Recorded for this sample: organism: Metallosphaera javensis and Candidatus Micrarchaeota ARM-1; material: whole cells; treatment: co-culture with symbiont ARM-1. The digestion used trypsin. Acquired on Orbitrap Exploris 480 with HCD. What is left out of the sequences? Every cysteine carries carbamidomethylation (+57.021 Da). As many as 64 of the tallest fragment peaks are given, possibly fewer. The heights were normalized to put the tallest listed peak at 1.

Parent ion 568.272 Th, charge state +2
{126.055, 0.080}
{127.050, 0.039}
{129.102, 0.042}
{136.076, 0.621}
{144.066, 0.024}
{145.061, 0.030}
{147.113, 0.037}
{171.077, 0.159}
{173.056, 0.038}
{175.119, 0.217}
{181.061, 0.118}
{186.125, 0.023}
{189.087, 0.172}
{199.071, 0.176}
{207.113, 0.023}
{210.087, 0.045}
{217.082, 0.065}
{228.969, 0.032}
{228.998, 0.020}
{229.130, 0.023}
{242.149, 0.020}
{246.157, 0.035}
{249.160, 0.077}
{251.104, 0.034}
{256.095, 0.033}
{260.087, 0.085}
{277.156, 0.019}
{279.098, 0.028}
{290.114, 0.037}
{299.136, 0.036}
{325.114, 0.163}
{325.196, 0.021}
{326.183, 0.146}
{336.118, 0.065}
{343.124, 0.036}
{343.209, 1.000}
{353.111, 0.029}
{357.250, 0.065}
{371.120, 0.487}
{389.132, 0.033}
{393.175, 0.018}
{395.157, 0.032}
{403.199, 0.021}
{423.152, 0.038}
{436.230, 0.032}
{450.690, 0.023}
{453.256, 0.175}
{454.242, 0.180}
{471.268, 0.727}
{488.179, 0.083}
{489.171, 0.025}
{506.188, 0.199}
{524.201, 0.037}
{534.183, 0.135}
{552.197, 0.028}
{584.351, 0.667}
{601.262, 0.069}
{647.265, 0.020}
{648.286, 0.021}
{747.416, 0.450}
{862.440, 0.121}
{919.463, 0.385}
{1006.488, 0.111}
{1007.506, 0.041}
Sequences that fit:
#1 ESGDYIQPAR, 99%
Molecular formula: C48H74N14O18 | Calculated monoisotopic mass: 1134.5306 Da | Intensity explained: 81% | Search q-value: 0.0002 | Precursor neutral mass: 1134.529 Da | Residues the ladder does not order: none
Explained peaks: 343.21 = y3; 471.27 = y4; 584.35 = y5; 136.08 = Imm-Y; 371.12 = b4-H2O; 747.42 = y6; 919.46 = y8; 175.12 = y1; 454.24 = y4-NH3; 199.07 = b2-H2O; 453.26 = y4-H2O; 189.09 = a2; 326.18 = y3-NH3; 534.18 = b5-H2O; 862.44 = y7; 1006.49 = y9; 260.09 = internal SGD; 249.16 = internal YI-CO; 336.12 = internal GDY; 217.08 = b2; 127.05 = internal SG-H2O; 173.06 = internal GD; 423.15 = internal SGDY; 524.20 = a5; 246.16 = y2; 251.10 = internal DY-CO; 256.10 = b3-H2O; 389.13 = b4; 145.06 = internal SG; 279.10 = internal DY; 552.20 = b5; 229.13 = y2-NH3; 325.20 = y3-H2O; 647.27 = b6-H2O; 242.15 = internal IQ; 277.16 = internal YI